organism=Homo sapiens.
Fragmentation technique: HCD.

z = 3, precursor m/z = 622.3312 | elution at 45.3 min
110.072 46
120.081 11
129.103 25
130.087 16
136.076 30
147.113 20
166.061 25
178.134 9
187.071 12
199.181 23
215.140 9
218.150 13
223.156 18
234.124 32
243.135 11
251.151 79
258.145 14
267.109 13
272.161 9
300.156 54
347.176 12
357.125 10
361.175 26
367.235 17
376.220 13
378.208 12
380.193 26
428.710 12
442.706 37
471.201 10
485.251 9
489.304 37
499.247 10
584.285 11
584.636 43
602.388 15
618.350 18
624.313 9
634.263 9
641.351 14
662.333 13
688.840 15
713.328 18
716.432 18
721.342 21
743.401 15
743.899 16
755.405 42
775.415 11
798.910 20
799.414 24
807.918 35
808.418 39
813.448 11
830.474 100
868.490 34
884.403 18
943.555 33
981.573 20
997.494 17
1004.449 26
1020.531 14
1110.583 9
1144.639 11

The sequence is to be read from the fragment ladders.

With m/z 622.3312 and charge 3+, the precursor has a neutral mass of 1863.972 Da.

The y series goes from the C-terminus, and its starting value is water plus a proton (19.018):
y1 147.113: +128.095 = K
y3 376.220: +229.107 = a gap that fits Q + T (order open)
y4 489.304: +113.084 = L/I
y5 618.350: +129.046 = E
y6 755.405: +137.055 = H
y7 868.490: +113.085 = L/I
y8 981.573: +113.083 = L/I
y9 1144.639: +163.066 = Y
Delta mass, final y ion to intact peptide (MH+): 720.34 = residues left unassigned

b ions read from the N-terminal end; the starting point is a proton (1.007):
b2 251.151: +250.144 = a gap that fits H + L/I (order open)
b3 380.193: +129.042 = E
b5 584.285: +204.092 = a gap that fits F + G (order open)
b6 721.342: +137.057 = H
b7 884.403: +163.061 = Y
b8 997.494: +113.091 = L/I
b9 1110.583: +113.089 = L/I

Together the steps give (250.144 Da)E(204.092 Da)HYLLHEL(229.107 Da)K, with each open stretch written as its mass. I and L are not distinguished.

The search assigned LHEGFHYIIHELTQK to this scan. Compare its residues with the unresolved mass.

250.144 Da is LH, whose residues add up to 250.143.
204.092 Da is GF, whose residues add up to 204.090.
229.107 Da is TQ, whose residues add up to 229.106.
Peptide mass: 1863.963 Da (calculated).

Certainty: 0.99
Explained peaks:
immonium H 110.072
immonium F 120.081
y1-H2O 129.103
y1-NH3 130.087
immonium Y 136.076
y1 147.113
internal EG 187.071
internal LT 215.140
a2 223.156
internal EL 243.135
b2 251.151
y2-NH3 258.145
internal HE 267.109
b6^2+ 361.175
y3 376.220
y6^2+ 378.208
b3 380.193
b7^2+ 442.706
internal HEGF 471.201
y4 489.304
b8^2+ 499.247
b5 584.285
y14^3+ 584.636
y5 618.350
y10^2+ 641.351
b11^2+ 688.840
b6 721.342
y12^2+ 743.401
y12^2+ iso1 743.899
y6 755.405
y13-H2O^2+ 798.910
y13-H2O^2+ iso1 799.414
y13^2+ 807.918
y13^2+ iso1 808.418
y7 868.490
b7 884.403
y8 981.573
b8 997.494
b9 1110.583
y9 1144.639